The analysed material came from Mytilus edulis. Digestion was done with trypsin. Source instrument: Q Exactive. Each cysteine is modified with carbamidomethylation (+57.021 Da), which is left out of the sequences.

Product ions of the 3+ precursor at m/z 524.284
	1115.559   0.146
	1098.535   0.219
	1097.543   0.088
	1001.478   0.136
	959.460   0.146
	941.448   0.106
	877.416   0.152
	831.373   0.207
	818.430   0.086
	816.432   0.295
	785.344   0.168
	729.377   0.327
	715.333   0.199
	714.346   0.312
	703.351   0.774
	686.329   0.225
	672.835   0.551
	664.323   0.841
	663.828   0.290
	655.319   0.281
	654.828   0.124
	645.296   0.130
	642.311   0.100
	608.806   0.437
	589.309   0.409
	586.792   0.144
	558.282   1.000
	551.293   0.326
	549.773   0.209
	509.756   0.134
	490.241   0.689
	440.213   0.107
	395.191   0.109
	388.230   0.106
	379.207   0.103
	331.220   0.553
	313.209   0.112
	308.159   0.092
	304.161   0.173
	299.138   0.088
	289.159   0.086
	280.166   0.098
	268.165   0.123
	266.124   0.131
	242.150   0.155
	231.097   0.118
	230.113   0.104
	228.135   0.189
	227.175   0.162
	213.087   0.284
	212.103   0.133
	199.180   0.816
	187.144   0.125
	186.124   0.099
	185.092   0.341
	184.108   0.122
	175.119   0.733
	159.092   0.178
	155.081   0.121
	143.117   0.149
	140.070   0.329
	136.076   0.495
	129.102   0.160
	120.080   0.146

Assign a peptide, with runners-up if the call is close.
IIQTPGLWESDRR 99%

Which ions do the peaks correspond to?
y1 175.119
y2 331.220
y8++ 509.756
y9 1115.559
y9++ 558.282
y10++ 608.806
y11++ 672.835
y12++ 729.377
b2 227.175
y2-H2O 313.209
y5-NH3 645.296
y6-NH3 831.373
y8-NH3 1001.478
y9-H2O 1097.543
y9-NH3 1098.535
y9-NH3++ 549.773
y11-H2O++ 663.828
y11-NH3++ 664.323
a2 199.180
internal PG 155.081
internal QT-H2O 212.103
internal QT 230.113
internal IQ 242.150
internal PGL 268.165
imm W 159.092